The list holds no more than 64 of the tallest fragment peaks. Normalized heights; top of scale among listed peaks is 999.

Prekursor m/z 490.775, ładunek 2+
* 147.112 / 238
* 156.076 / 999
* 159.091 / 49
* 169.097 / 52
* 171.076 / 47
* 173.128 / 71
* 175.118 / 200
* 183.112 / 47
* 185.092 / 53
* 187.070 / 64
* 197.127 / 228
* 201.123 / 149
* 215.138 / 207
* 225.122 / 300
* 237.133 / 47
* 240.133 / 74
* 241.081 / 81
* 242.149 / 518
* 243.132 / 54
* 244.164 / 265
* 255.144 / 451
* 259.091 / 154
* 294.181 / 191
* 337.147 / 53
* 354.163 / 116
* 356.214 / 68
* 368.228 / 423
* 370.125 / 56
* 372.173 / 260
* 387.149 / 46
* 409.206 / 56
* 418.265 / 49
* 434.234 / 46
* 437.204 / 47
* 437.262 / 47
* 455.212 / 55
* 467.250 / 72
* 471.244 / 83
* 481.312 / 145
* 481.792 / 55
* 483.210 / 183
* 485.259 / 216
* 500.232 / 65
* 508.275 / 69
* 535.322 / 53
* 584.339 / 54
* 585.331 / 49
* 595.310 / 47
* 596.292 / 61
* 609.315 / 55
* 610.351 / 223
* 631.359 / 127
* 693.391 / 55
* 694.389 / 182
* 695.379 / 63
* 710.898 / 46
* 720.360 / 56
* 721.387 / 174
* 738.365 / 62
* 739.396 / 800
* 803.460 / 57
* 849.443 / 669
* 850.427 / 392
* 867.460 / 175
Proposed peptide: IQEEILVH
Posterior probability: 99%
Other candidates: none
Calculated mass: 979.5338 Da
Matched intensity: 68%
Protein: Enhancer of mRNA-decapping protein 4 (EDC4, Q6P2E9)
Residues: 213-220
Measured neutral mass: 979.535 Da
Residues the ladder does not order: none
Annotated peaks:
156.076  y1
739.396  y6
849.443  y7-H2O
242.149  b2
255.144  y2
368.228  y3
850.427  y7-NH3
225.122  b2-NH3
372.173  int EEI
610.351  y5
485.259  int EEIL
215.138  int EI-CO
483.210  b4-NH3
867.460  y7
721.387  y6-H2O
259.091  int EE
481.312  y4
354.163  b3-NH3
241.081  int EE-H2O
356.214  int EIL
500.232  b4
596.292  b5-NH3
243.132  int EI
595.310  b5-H2O
237.133  y2-H2O
387.149  int QEE
434.234  y7²⁺

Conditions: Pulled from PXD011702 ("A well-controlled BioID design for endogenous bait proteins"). The biological source of the sample is Homo sapiens. Conditions of this sample: strain: HCT116; material: cells; treatment: doxorubicin and biotin; dose: doxorubicin 1 µM; biotin 50 µM; time: 24 h; medium: McCoy's 5A with dialyzed FBS; extract: streptavidin enrichment of biotinylated proteins. Cleavage enzyme: trypsin. Acquisition instrument: Q Exactive. Note that fragments of known charge are reported as if singly charged.